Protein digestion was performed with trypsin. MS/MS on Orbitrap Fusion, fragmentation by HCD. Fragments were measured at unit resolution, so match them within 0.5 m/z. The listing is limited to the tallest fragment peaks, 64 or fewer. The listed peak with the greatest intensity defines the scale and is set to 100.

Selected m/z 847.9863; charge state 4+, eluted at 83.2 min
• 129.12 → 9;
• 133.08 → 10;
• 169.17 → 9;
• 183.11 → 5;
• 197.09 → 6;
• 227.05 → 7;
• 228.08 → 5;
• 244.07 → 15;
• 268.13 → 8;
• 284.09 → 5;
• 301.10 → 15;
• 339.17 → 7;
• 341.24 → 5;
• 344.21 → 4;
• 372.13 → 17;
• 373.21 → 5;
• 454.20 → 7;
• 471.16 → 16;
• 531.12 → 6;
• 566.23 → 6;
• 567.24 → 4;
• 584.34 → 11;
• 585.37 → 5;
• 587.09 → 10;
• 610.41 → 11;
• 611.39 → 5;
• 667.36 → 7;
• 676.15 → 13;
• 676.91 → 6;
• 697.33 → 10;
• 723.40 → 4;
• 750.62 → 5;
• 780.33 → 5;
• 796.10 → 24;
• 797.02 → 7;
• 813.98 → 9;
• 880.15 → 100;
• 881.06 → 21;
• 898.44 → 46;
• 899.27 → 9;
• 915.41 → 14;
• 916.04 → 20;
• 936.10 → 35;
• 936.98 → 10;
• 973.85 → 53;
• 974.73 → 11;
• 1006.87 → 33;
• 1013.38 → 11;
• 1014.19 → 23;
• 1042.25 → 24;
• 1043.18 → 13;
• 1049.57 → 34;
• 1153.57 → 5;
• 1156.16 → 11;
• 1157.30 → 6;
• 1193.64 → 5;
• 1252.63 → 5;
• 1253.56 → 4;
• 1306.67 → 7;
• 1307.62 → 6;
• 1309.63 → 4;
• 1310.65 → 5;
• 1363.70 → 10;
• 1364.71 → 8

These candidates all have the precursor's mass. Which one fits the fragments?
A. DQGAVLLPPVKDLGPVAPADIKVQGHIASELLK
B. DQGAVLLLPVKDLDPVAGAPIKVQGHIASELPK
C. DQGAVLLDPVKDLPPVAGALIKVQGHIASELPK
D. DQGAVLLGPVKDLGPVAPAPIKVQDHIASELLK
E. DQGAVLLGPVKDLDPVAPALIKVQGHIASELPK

Choice D (DQGAVLLGPVKDLGPVAPAPIKVQDHIASELLK).

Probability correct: 99%
Annotated peaks: y16++ = 880.15 | y28+++ = 973.85 | y26+++ = 898.44 | y27+++ = 936.10 | y31+++ = 1049.57 | y20++ = 1042.25 | y14++ = 796.10 | b4 = 372.13 | b5 = 471.16 | b3 = 301.10 | b2 = 244.07 | y17++ = 915.41 | y19+++ = 676.15 | b6 = 584.34 | y22++ = 1156.16 | y19++ = 1013.38 | y16+++ = 587.09 | b7 = 697.33 | b14 = 1363.70 | y1-H2O = 129.12 | y23+++ = 813.98 | b14 isotope = 1364.71 | b2-NH3 = 227.05 | b5-NH3 = 454.20 | b13 = 1306.67 | b6-H2O = 566.23 | b13 isotope = 1307.62 | b12 = 1193.64 | b3-NH3 = 284.09 | y10 = 1153.57 | b16++ = 780.33 | b6 isotope = 585.37 | y11 = 1252.63 | y11 isotope = 1253.56 | a4 = 344.21